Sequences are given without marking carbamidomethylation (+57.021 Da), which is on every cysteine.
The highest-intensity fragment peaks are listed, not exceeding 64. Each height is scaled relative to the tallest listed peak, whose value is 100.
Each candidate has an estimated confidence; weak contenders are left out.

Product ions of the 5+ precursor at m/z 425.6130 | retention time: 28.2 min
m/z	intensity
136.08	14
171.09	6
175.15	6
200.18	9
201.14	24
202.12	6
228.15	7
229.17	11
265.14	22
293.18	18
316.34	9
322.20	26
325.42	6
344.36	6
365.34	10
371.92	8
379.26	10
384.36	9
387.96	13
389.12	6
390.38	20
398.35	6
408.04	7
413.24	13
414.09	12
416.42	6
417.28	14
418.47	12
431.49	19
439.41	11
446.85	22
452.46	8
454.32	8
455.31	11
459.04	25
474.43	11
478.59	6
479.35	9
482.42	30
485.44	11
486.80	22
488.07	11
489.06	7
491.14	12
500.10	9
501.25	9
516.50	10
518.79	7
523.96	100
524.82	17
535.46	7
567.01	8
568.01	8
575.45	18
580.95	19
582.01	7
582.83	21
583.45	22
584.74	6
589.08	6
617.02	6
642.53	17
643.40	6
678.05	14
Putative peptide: YEAHAVVADVAHTGFTGHNK
Probability correct: 0.99
Molecular formula: C94H138N28O29; Protein match: Ribonuclease 3 (rnc, U1GER9); Location: 204-223; Organism: Cutibacterium granulosum; Precursor neutral mass: 2123.029 Da
Annotated peaks: 523.96 (b15^3+), 265.14 (a2), 293.18 (b2), 642.53 (y12^2+), 136.08 (immonium Y), 678.05 (y13^2+), 455.31 (y4), 501.25 (b4), 535.46 (y10^2+), 228.15 (y4^2+), 584.74 (y11^2+), 398.35 (y3)

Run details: Species: Cutibacterium granulosum DSM 20700. Protein cleavage by trypsin. Instrument = Orbitrap Fusion Lumos; fragmentation = CID. Fragment m/z values are accurate only to about 0.5.